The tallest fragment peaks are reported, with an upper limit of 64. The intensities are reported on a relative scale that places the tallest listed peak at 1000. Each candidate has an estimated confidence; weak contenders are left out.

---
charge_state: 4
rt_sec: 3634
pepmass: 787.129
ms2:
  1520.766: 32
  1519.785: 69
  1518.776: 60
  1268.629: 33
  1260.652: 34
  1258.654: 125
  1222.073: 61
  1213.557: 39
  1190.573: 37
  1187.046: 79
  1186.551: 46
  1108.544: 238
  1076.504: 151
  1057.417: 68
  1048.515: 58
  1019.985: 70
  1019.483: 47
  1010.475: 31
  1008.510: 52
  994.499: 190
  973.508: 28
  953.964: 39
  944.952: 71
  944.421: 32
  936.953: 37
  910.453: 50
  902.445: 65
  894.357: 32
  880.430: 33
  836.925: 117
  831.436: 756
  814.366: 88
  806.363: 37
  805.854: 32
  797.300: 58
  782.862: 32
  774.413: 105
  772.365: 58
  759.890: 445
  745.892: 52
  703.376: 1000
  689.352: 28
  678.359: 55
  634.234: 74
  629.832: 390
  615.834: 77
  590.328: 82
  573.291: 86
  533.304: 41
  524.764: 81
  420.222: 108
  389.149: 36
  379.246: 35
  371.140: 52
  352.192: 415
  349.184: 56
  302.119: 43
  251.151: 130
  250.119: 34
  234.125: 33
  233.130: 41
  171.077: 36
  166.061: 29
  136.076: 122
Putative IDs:
  IHKPHFC[Carbamidomethyl]QPLPYPGM[Oxidation]SMNYGAP[Oxidation]GLASSR, high, 90%
  IHKPHFC[Carbamidomethyl]QPLPYPGMSM[Oxidation]NYGAP[Oxidation]GLASSR, very low, 10%
The site of the modification is ambiguous.
Calculated monoisotopic mass: 3144.4732 Da | Intensity explained: 87%
Peak labels, assuming the first:
136.076	Y immonium
171.077	int. P[Oxidation]G
251.151	b2
302.119	int. PGM[Oxidation]
349.184	y3
352.192	y7++
379.246	b3
389.149	int. PGM[Oxidation]S
420.222	y4
524.764	b8++
533.304	y5
573.291	b9++
590.328	y6
629.832	b10++
634.234	int. PGM[Oxidation]SMN
678.359	b11++
703.376	y7
759.890	b12++
772.365	b19+++
774.413	y8
805.854	y16-NH3++
814.366	y16++
831.436	y9
836.925	b14++
902.445	b7-H2O
910.453	b15++
944.421	y18++
944.952	b16-H2O++
953.964	b16++
994.499	y10
1010.475	b17-H2O++
1019.483	b17++
1019.985	b17++ M+1
1048.515	b8
1076.504	b18++
1108.544	y11
1186.551	b20++
1187.046	b20++ M+1
1213.557	b21-NH3++
1222.073	b21++
1258.654	b10
1518.776	b12
1519.785	b12 M+1

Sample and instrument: Digested with trypsin. The spectra come from Orbitrap Fusion Lumos, and fragmentation was by HCD.